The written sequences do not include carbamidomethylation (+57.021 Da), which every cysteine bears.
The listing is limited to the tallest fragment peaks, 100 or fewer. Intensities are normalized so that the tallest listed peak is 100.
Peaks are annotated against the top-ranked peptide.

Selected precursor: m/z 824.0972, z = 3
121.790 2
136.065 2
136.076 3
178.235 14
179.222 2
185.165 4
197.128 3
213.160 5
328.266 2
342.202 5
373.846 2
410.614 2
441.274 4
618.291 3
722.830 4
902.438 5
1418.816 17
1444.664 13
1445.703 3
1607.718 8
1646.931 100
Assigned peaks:
136.076	Imm-Y
185.165	a2+
213.160	b2+
342.202	int(LLD)
441.274	b4+
618.291	y4+
722.830	y11++
902.438	y14++
1444.664	y11+
1607.718	y12+
Candidates, best first:
- VLLDILPVYPDSHQYVWEQR | 90%
Precursor mass error: +0.2 ppm | Matched intensity: 26% | Residues the ladder does not order: V1-L2, L3-D4, P7-V8, P10-V16, W17-R20

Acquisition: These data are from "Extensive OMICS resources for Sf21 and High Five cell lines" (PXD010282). Species in the dataset: Spodoptera frugiperda and Trichoplusia ni. Sample conditions: strain: High Five; material: cells; extract: tryptic peptides, high pH reversed-phase prefractionated; method: MaxQuant Andromeda peak list, HCD FTMS. Cleavage enzyme: trypsin. Fragment m/z values are singly charged equivalents where a charge could be assigned, and as recorded otherwise.